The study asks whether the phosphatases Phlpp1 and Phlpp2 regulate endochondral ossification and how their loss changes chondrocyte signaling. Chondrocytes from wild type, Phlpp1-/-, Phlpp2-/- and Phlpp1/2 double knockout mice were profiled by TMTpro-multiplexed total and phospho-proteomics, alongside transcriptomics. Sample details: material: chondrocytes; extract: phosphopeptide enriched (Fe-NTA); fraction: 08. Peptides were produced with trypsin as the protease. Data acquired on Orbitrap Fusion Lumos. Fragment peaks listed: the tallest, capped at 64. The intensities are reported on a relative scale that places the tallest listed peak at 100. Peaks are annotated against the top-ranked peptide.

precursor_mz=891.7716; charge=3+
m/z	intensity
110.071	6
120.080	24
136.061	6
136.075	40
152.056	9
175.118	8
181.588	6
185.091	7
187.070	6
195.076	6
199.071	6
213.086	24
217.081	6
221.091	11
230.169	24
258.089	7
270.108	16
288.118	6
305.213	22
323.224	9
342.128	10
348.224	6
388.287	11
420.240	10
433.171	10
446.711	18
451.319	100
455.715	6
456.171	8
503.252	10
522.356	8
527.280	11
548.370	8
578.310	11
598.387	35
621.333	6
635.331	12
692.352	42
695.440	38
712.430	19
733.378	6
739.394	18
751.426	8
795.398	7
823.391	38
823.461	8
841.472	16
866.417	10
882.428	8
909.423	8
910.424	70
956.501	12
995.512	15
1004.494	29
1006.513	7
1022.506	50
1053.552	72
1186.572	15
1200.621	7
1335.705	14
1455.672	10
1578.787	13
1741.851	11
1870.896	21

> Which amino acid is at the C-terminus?
Lysine (K).

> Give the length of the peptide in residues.
A total of 19 residues.

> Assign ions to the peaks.
y1 at 451.319 | y2 at 598.387 | y3 at 712.430 | y4 at 841.472 | y5 at 956.501 | y6 at 1053.552 | y6++ at 527.280 | y7 at 1200.621 | b1 at 420.240 | b3 at 578.310 | b4 at 635.331 | b5 at 692.352 | b6 at 823.391 | b7 at 910.424 | b9 at 1186.572 | y4-H2O at 823.461 | b12-H2O at 1455.672 | a6 at 795.398 | a7 at 882.428 | int(PD-CO) at 185.091 | int(GE) at 187.070 | int(PD) at 213.086 | int(YG) at 221.091 | int(GET-H2O) at 270.108 | int(GET) at 288.118 | int(PDE) at 342.128 | int(PDEN) at 456.171 | imm. F at 120.080 | imm. Y at 136.075 | whole tag at 305.213

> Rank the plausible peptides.
(tmtpro)-DGTGGMSIYGETFPDENFK(tmtpro)
Assignment confidence: 99%
Competing matches: none

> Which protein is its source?
Peptidyl-prolyl cis-trans isomerase C (Ppic, P30412), residues 105 to 123.